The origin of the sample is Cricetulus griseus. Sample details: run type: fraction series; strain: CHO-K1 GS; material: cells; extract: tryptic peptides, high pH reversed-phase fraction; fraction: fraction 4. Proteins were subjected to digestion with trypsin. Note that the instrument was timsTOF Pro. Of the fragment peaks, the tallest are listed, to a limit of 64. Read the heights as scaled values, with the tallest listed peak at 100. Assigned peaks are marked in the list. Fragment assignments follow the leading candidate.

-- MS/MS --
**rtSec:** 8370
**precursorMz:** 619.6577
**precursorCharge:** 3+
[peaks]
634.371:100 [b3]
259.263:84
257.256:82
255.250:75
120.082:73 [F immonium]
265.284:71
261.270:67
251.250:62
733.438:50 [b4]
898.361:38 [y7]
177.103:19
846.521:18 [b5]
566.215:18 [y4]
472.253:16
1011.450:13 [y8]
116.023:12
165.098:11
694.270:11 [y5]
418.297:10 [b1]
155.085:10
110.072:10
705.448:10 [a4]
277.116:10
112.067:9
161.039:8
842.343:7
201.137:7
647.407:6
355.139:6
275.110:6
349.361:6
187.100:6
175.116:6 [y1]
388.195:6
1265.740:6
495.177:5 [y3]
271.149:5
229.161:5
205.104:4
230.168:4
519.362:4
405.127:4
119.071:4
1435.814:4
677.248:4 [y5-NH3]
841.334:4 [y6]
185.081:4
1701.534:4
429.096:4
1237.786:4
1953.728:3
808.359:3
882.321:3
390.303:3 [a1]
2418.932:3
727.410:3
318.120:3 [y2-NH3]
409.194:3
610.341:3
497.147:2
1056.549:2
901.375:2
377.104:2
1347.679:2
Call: (tmtpro)-ITDVIIGFQAC(cam)C(cam)R
Conf.: very strong, 99%
Elemental formula: C74[13C]7H134N20[15N]2O23S2
Monoisotopic mass: 1855.9609 Da
Matched intensity: 35%
Cleavages seen: 10 of 12
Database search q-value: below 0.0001